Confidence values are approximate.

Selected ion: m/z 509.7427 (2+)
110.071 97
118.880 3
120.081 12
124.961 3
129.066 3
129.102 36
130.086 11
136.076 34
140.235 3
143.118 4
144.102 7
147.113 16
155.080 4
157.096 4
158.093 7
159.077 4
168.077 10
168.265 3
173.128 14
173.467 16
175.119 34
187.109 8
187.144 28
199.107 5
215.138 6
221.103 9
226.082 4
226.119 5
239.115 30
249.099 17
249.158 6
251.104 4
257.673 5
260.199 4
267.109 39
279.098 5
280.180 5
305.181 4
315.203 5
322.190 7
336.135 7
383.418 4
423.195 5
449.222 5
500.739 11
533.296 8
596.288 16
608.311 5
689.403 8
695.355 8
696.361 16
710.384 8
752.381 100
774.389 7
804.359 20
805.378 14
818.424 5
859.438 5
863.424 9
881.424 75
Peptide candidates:
* HEGVFIC(+58.01)R (0.99)
Calculated mass: 1017.4702 Da
Precursor error: +0.6 ppm
Matched intensity: 60%
Bonds covered: 7 of 7
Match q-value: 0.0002
From protein: rRNA 2'-O-methyltransferase fibrillarin (FBL, P22087)
Location: 93-100
Species: Homo sapiens
Measured neutral mass: 1017.471 Da
Fragment ions:
immonium H 110.071
immonium F 120.081
int GV-CO 129.102
int GV 157.096
y1-NH3 158.093
y1 175.119
a2 239.115
b2-H2O 249.099
b2 267.109
y2 336.135
b4 423.195
y3 449.222
precursor-H2O++ 500.739
y4 596.288
y5 695.355
y6 752.381
y7-H2O 863.424
y7 881.424

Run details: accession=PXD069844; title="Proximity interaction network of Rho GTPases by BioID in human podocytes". The biological source of the sample is Homo sapiens. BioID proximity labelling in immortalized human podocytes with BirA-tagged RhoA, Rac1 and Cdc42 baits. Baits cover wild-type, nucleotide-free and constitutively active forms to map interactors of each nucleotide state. enzyme=trypsin. Note that the instrument was Orbitrap Fusion.